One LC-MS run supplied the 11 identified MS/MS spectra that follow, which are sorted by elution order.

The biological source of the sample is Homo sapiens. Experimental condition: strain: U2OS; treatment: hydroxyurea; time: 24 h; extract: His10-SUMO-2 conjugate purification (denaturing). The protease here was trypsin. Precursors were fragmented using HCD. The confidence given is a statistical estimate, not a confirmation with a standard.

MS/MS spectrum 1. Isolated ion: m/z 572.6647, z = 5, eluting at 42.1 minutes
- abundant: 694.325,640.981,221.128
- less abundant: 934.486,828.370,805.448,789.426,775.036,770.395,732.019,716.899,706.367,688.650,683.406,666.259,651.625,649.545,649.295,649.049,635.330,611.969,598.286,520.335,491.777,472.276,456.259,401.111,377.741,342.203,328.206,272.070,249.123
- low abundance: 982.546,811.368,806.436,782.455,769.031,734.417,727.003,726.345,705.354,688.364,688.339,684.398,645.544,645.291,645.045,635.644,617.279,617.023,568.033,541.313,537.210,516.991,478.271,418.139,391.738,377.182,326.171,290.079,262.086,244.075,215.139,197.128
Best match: TFQC[Carbamidomethyl]ELC[Carbamidomethyl]SYTC[Carbamidomethyl]PRRSNLDRHMK
Conf.: high, 90%
Monoisotopic mass: 2858.2833 Da; Intensity explained: 36%; Bond coverage: 7 of 21; Taxon: Homo sapiens; Order not shown by the fragments: T1-F2, Y9-K22
Peak annotations:
694.325  y16+++
221.128  a2+
640.981  y15+++
732.019  y17+++
775.036  y18+++
611.969  y14+++
666.259  b5+
249.123  b2+
828.370  y19+++
377.182  b3+
537.210  b4+
418.139  int(QC[Carbamidomethyl]E)

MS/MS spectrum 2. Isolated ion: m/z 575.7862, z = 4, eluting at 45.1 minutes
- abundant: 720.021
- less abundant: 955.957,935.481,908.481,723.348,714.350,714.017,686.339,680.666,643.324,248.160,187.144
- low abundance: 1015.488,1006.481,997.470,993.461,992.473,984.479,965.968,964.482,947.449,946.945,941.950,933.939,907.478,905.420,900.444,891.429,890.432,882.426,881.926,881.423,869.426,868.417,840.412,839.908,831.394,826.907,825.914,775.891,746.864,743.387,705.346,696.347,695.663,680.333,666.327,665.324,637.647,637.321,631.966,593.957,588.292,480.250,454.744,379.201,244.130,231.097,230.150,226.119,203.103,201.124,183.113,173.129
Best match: [Carbamyl]-VTEGQQERLERQHWTMTK
Conf.: high, 90%
Monoisotopic mass: 2299.1128 Da; Intensity explained: 44%; Bond coverage: 8 of 17; Taxon: Homo sapiens; Order not shown by the fragments: G4-E7, R8-H13, T17-K18
Peak annotations:
720.021  y17+++
686.339  y16+++
643.324  y15+++
248.160  y2+
964.482  y15++
203.103  int(TE-CO)
666.327  y5+
379.201  y3+
231.097  int(TE)
480.250  y4+
230.150  y2-H2O+
743.387  y11++
244.130  b2+
226.119  b2-H2O+

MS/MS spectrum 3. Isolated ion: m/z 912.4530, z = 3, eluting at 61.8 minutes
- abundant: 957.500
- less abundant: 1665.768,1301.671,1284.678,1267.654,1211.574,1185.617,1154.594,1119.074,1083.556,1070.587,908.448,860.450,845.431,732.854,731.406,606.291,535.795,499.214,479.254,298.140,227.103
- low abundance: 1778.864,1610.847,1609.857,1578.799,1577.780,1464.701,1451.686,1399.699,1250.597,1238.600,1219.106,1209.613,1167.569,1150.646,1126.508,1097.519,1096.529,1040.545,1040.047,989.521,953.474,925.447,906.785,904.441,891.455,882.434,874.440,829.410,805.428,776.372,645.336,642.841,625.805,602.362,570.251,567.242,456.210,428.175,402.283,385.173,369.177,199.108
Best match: [Carbamyl]-ASPEAASTPRDPIDVDLPEEAERVK
Conf.: very high, 99%
Monoisotopic mass: 2734.3410 Da; Intensity explained: 74%; Bond coverage: 18 of 24; Taxon: Homo sapiens; Order not shown by the fragments: P9-D11, P12-I13, A21-E22, R23-K25
Peak annotations:
957.500  y8+
479.254  y8++
845.431  y23+++
1083.556  y19++
1070.587  y9+
1154.594  y21++
227.103  int(PE)
1119.074  y20++
298.140  int(PEA)
1267.654  y23++
1284.678  y11+
535.795  y9++
1185.617  y10+
731.406  y6+
1665.768  b16+
860.450  y7+
499.214  b5+
602.362  y5+
989.521  y17++
428.175  b4+
1040.545  y18++ 13C
1219.106  y22++
874.440  y24+++
456.210  int(PEAAS)
1778.864  b17+
199.108  int(TP)
1399.699  y12+
1451.686  b14+
1610.847  y14+ 13C
1609.857  y14+
570.251  b6+
369.177  int(PEAA)
1126.508  b11+
1040.047  y18++
385.173  int(SPEA)
906.785  parent-NH3+++
642.841  y11++
805.428  y14++
402.283  y3+

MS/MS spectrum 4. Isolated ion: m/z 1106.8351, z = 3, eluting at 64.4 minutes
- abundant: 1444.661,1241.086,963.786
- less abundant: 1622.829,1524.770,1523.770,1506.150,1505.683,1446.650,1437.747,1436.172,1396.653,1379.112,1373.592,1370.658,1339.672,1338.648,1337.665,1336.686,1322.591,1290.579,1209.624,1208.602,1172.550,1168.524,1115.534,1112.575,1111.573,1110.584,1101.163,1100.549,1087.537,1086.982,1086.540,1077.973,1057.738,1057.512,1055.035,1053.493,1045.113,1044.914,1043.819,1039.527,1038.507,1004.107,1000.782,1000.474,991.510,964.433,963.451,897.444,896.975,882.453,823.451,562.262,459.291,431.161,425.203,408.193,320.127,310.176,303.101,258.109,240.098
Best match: [Acetyl]-MEQPFYHDDSYTATGYGRAPGGLSLHDYK
Conf.: high, 90%
Monoisotopic mass: 3317.4724 Da; Intensity explained: 41%; Bond coverage: 10 of 28; Taxon: Homo sapiens; Order not shown by the fragments: M1-E2, P4-Y6, S10-A19, P20-S24, Y28-K29
Peak annotations:
963.786  y26+++ 13C
1444.661  y26++
1241.086  y23++
310.176  y2+
963.451  y26+++
1322.591  b24++
431.161  b3+
303.101  b2+
562.262  y4+
1057.512  y20++
1101.163  parent-NH3+++
1172.550  y22++
425.203  y3+
1087.537  y10+ 13C
1436.172  y26-NH3++
1086.540  y10+
1379.112  b25++
408.193  int(PFY)

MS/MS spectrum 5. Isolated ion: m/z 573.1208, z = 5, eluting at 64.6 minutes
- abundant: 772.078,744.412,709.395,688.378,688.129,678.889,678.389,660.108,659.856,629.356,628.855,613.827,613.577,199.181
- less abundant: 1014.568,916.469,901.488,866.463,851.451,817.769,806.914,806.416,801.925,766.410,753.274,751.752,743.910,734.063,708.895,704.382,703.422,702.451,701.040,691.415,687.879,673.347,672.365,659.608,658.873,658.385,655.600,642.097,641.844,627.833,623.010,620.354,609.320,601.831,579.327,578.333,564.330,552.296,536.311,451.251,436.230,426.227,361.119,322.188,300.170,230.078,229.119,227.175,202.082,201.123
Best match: LLALHNVSFMELLSAHRRDRQGGLK
Conf.: high, 90%
Monoisotopic mass: 2860.5606 Da; Intensity explained: 14%; Bond coverage: 8 of 24; Taxon: Homo sapiens; Order not shown by the fragments: A3-L4, S8-F9, L12-K25
Peak annotations:
199.181  a2+
772.078  y20+++
701.040  y18+++
817.769  y21+++
227.175  b2+
536.311  y14+++
623.010  y16+++
734.063  y19+++
579.327  y15+++

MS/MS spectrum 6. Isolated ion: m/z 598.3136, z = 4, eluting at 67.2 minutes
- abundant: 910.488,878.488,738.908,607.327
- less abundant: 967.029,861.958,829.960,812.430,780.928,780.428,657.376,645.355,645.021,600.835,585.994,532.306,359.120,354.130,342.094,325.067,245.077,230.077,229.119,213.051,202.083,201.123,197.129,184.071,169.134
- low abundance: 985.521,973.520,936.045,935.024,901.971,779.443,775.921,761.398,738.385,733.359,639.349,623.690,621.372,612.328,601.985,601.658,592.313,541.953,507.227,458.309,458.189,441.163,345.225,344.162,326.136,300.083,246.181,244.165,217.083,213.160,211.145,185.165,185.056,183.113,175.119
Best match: NDEVLPVM[Oxidation]YIHRQSAYLLGR
Conf.: very high, 99%
Monoisotopic mass: 2389.2213 Da; Intensity explained: 83%; Bond coverage: 15 of 19; Taxon: Homo sapiens; Order not shown by the fragments: N1-D2, R12-Q13, S14-A15, L18-G19
Peak annotations:
607.327  y15+++
910.488  y15++
878.488  y15-CH4SO++
738.908  y12++
645.355  y16+++ 13C
812.430  y13++
780.928  y13-CH4SO++ 13C
780.428  y13-CH4SO++
645.021  y16+++
230.077  b2+
359.120  b3+
600.835  y10++
657.376  y11++
169.134  int(PV-CO)
829.960  y14-CH4SO++
861.958  y14++
245.077  int(DE)
201.123  int(EV-CO)
967.029  y16++
197.129  int(PV)
202.083  a2+
213.051  b2-NH3+
532.306  y9++
342.094  b3-NH3+
229.119  int(EV)
344.162  int(PVM[Oxidation])
458.189  b4+
935.024  y16-CH4SO++
185.165  int(VL-CO)
779.443  y7+
901.971  y15-NH3++
621.372  y5+
345.225  y3+
217.083  int(DE-CO)
211.145  int(LP)
507.227  int(PVM[Oxidation]Y)
441.163  b4-NH3+
213.160  int(VL)
458.309  y4+
541.953  y13+++
175.119  y1+

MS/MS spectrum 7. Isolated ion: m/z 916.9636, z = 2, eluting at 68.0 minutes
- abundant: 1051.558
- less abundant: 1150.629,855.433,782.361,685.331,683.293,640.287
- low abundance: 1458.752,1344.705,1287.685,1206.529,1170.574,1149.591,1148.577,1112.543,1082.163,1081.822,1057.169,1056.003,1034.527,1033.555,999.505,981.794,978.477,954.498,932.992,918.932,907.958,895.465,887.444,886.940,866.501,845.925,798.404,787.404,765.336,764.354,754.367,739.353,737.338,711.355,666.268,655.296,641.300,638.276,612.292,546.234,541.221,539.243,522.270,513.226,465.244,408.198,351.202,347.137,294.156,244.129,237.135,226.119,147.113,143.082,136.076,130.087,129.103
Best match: [Carbamyl]-VTMNGHVPVGLYGNGFK
Conf.: very high, 99%
Monoisotopic mass: 1831.9039 Da; Intensity explained: 79%; Bond coverage: 15 of 16; Taxon: Homo sapiens; Order not shown by the fragments: G15-F16
Peak annotations:
1051.558  y10+
683.293  b6+
782.361  b7+
1150.629  y11+
855.433  y8+
685.331  y6+
522.270  y5+
655.296  a6+
1034.527  y10-NH3+
845.925  y16++
666.268  b6-NH3+
754.367  a7+
244.129  b2+
546.234  b5+
907.958  parent-H2O++
1344.705  y13+
765.336  b7-NH3+
1287.685  y12+
129.103  y1-H2O+
147.113  y1+
226.119  b2-H2O+
351.202  y3+
294.156  int(GHV)
408.198  int(NGHV)
136.076  immonium Y
130.087  y1-NH3+
1149.591  b11+ 13C
465.244  y4+
798.404  y7+
1148.577  b11+
978.477  b9+
1458.752  y14+
237.135  int(HV)
954.498  y9+
764.354  b7-H2O+
143.082  b1+
347.137  int(TMN)

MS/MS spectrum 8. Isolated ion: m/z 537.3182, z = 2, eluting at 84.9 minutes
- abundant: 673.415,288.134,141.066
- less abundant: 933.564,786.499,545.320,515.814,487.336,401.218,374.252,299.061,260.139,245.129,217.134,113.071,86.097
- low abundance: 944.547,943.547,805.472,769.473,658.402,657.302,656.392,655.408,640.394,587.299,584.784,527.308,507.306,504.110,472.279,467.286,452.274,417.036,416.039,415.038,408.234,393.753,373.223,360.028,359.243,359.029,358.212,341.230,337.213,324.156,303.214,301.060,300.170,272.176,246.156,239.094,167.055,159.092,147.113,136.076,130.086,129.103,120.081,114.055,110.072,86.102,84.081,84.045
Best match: [Carbamyl]-PFLWLARK
Conf.: very high, 99%
Monoisotopic mass: 1072.6182 Da; Intensity explained: 77%; Bond coverage: 7 of 7; Taxon: Homo sapiens; Order not shown by the fragments: none
Peak annotations:
673.415  y5+
288.134  b2+
141.066  b1+
786.499  y6+
487.336  y4+
113.071  a1+
260.139  a2+
401.218  b3+
86.097  immonium L/I
374.252  y3+
933.564  y7+
120.081  immonium F
393.753  y6++
373.223  a3+
656.392  y5-NH3+
303.214  y2+
84.081  immonium K-NH3
300.170  int(LW)
587.299  b4+
527.308  int(WLAR)
129.103  y1-H2O+
147.113  y1+
130.086  y1-NH3+
159.092  immonium W
769.473  y6-NH3+
341.230  int(LAR)
467.286  y7++
272.176  int(LW-CO)
337.213  y5++

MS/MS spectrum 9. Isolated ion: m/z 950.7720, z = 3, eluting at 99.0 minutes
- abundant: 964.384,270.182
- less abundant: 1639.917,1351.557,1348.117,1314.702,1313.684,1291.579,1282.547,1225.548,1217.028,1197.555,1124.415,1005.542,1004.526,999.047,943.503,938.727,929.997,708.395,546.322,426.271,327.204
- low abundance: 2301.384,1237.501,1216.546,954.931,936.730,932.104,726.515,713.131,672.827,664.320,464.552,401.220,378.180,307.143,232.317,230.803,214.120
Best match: [Carbamyl]-ILMGNEELTRLWNLC[Carbamidomethyl]PDNMEAC[Carbamidomethyl]K
Conf.: high, 90%
Monoisotopic mass: 2849.2969 Da; Intensity explained: 47%; Bond coverage: 8 of 22; Taxon: Homo sapiens; Order not shown by the fragments: I1-L2, G4-L11, W12-N13, P16-E20, C22-K23
Peak annotations:
964.384  y8+
270.182  b2+
1124.415  y9+
1225.548  y20++
1313.684  b11+
1282.547  y21-NH3++
1217.028  y20-NH3++
1237.501  y10+
1216.546  y20-H2O++
378.180  y3+
401.220  b3+
307.143  y2+

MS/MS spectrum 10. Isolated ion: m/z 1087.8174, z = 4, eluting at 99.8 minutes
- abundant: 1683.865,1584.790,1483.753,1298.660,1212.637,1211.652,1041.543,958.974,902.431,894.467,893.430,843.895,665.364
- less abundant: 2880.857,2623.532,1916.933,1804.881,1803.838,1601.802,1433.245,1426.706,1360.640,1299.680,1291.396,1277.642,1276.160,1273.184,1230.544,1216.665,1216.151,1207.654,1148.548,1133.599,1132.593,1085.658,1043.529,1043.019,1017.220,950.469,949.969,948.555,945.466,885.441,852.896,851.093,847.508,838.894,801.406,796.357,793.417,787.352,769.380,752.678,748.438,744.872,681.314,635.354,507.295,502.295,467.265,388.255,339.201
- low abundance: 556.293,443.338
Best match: EWKPRASYDDIDDLVIPAPIQQLVTGQSGLFTQYNIQK as its M+1 isotope
Conf.: high, 90%
Monoisotopic mass: 4346.2223 Da; Intensity explained: 71%; Bond coverage: 18 of 37; Taxon: Homo sapiens; Order not shown by the fragments: E1-D13, P17-A18, P19-Q22, G29-L30, I36-K38
Peak annotations:
894.467  y7+
902.431  b15++
1298.660  y11+
1211.652  y10+
958.974  b16++
1041.543  y8+
1584.790  y14+
1483.753  y13+
893.430  b15-H2O++
843.895  b14-H2O++
665.364  y5+
1683.865  y15+
796.357  b13++
1043.529  b18++ 13C
793.417  y6+
852.896  b14++
787.352  b13-H2O++
950.469  b16-NH3++
635.354  int(PAPIQQ)
1916.933  b16+
949.969  b16-H2O++
507.295  int(PAPIQ)
339.201  int(PIQ)
1426.706  y12+
1207.654  y22-NH3++
1276.160  b22++
1043.019  b18++
1216.151  y22++
502.295  y4+
1803.838  b15+
851.093  b22+++
388.255  y3+
1230.544  b10-H2O+

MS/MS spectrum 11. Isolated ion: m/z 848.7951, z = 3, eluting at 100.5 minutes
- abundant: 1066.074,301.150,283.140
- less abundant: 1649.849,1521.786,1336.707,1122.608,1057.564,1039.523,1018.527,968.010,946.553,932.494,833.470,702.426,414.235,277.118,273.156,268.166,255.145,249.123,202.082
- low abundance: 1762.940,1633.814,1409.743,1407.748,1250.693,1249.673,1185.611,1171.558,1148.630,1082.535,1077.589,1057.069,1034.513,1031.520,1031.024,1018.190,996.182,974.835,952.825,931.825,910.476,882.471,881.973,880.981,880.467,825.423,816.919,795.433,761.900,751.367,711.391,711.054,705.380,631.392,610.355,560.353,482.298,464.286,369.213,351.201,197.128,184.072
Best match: [Carbamyl]-GTVLPVATIQNASTAMLMAASVARK
Conf.: very high, 99%
Monoisotopic mass: 2543.3564 Da; Intensity explained: 74%; Bond coverage: 18 of 24; Taxon: Homo sapiens; Order not shown by the fragments: G1-T2, P5-V6, S21-K25
Peak annotations:
1066.074  y21++
301.150  b3+
283.140  b3-H2O+
1649.849  y16+
1336.707  y13+
968.010  y19++
1521.786  y15+
414.235  b4+
1057.564  y21-NH3++
202.082  b2+
932.494  y18++
833.470  y8+
273.156  a3+
702.426  y7+
946.553  y9+
268.166  int(PVA)
1122.608  y22++
184.072  b2-H2O+
1407.748  y14+
369.213  int(PVAT)
1077.589  y10+
1249.673  y12+
1148.630  y11+
197.128  int(PV)
882.471  y17++ 13C
610.355  b6+
631.392  y6+
560.353  y5+
825.423  y16++
881.973  y17++
1057.069  y21-H2O++
1762.940  y17+
482.298  int(PVATI)
816.919  y16-NH3++